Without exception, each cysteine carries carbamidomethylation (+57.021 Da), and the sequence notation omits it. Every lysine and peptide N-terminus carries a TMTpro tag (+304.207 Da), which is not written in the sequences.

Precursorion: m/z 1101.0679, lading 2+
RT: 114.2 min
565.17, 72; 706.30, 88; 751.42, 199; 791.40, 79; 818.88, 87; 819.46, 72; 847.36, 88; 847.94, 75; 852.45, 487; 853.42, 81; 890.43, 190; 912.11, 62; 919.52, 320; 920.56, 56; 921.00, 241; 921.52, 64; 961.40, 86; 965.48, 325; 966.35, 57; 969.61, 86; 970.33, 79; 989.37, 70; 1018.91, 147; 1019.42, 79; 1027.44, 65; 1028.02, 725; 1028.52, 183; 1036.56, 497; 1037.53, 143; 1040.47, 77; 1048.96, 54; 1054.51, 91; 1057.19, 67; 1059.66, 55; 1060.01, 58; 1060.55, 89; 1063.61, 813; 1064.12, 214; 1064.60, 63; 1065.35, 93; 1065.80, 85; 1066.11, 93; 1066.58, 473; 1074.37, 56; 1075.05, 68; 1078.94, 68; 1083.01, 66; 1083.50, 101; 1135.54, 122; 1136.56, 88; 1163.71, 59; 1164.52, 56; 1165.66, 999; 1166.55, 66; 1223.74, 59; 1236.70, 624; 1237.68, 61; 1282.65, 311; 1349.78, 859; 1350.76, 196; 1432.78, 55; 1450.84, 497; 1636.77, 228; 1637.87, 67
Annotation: 1165.66 (b8); 1349.78 (b10); 1236.70 (b9); 1036.56 (y11); 1450.84 (b11); 852.45 (y9); 1066.58 (b7); 965.48 (y10); 919.52 (b6); 1282.65 (y13); 1636.77 (b13); 751.42 (y8); 1350.76 (b10 M+1); 1037.53 (y11 M+1); 1135.54 (y12); 1136.56 (y12 M+1); 853.42 (y9 M+1); 565.17 (y6); 1637.87 (b13 M+1); 1166.55 (b8 M+1); 1237.68 (b9 M+1); 966.35 (y10 M+1); 920.56 (b6 M+1); 1432.78 (b11-H2O)
Peptide: ASLEDVFVALTGEGFDVAG
Match probability: 90%
Competing matches: -
Modified residues: only the fixed ones
Calculated monoisotopic mass: 2200.1224 Da
Error: -0.5 ppm
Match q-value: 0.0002
Taxon: Streptomyces formicae

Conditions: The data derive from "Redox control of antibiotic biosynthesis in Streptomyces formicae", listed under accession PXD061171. The origin of the sample is Streptomyces formicae. Conditions of this sample: material: whole-cell biomass; medium: SFM agar; time: 5 days growth. Digestion was done with trypsin. MS instrument: Orbitrap Eclipse | fragmentation: CID. Expect fragment mass errors of up to 0.5 m/z.